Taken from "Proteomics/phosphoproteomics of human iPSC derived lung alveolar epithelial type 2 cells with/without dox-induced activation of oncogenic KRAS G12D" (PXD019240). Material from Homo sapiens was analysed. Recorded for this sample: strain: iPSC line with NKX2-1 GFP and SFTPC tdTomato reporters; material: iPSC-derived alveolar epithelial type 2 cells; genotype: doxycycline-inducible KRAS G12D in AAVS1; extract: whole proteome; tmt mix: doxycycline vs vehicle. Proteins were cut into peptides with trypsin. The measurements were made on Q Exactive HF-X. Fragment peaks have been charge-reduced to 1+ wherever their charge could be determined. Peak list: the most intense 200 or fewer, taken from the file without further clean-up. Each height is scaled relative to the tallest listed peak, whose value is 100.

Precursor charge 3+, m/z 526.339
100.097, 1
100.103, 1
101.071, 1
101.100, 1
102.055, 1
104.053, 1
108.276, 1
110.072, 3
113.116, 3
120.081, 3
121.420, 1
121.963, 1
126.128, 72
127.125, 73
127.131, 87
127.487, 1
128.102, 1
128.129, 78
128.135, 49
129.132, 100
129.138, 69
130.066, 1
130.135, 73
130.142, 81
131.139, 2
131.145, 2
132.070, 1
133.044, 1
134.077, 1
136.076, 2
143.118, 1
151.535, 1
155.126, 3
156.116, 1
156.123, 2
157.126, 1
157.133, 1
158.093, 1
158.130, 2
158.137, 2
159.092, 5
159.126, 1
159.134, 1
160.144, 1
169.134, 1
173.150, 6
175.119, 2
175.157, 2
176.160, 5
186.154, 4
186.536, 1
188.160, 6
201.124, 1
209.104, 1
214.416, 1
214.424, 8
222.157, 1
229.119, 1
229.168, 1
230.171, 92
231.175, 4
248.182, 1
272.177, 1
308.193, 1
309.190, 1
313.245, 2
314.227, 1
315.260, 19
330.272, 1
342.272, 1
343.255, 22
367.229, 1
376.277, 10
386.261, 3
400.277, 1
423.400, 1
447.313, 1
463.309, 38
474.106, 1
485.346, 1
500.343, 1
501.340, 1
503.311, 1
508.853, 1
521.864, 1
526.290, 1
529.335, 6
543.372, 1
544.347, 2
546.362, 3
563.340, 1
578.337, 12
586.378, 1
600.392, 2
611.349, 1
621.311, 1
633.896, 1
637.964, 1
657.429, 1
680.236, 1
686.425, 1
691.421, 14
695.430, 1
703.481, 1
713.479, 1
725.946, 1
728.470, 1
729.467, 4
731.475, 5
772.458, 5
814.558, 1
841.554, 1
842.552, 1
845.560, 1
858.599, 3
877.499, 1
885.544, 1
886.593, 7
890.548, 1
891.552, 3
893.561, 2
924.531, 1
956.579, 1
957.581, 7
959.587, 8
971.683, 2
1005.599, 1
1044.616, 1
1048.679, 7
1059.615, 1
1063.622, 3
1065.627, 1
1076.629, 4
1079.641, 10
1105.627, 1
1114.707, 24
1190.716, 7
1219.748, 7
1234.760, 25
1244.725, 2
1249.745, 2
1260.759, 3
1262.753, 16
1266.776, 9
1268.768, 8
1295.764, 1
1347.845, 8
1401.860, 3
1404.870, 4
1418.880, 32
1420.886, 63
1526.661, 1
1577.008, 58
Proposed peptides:
* (+229.16)-IWK(+229.16)LDSK(+229.16) | confident
Modifications: a TMT 6/10/11-plex tag on the N-terminus, a TMT 6/10/11-plex tag on K3 and a TMT 6/10/11-plex tag on K7
Molecular formula: C66[13C]12H128N13[15N]3O17
Bond coverage: 6 of 6
Protein: Activating signal cointegrator 1 (TRIP4, Q15650)
Protein positions: 559-565
Precursor neutral mass: 1575.995 Da
Stretches of unproven order: none
Fragment ions: tag reporter 126.128; tag reporter 127.125; tag reporter 127.131; tag reporter 128.129; tag reporter 128.135; tag reporter 129.132; tag reporter 129.138; tag reporter 130.135; tag reporter 130.142; tag reporter 131.139; tag reporter 131.145; imm. W 159.092; cleaved tag 230.171; cleaved tag isotope 231.175; a(1) 315.260; b(1) 343.255; y(1) 376.277; y(2) 463.309; b(4)++ 500.343; a(2) 501.340; b(2) 529.335; y(3) 578.337; int(K(+229.16)LD) 586.378; int(WK(+229.16)L) 657.429; y(4) 691.421; int(WK(+229.16)LD) 772.458; a(3) 858.599; b(3) 886.593; y(5) 1048.679; b(5) 1114.707; y(6) 1234.760; parent 1577.008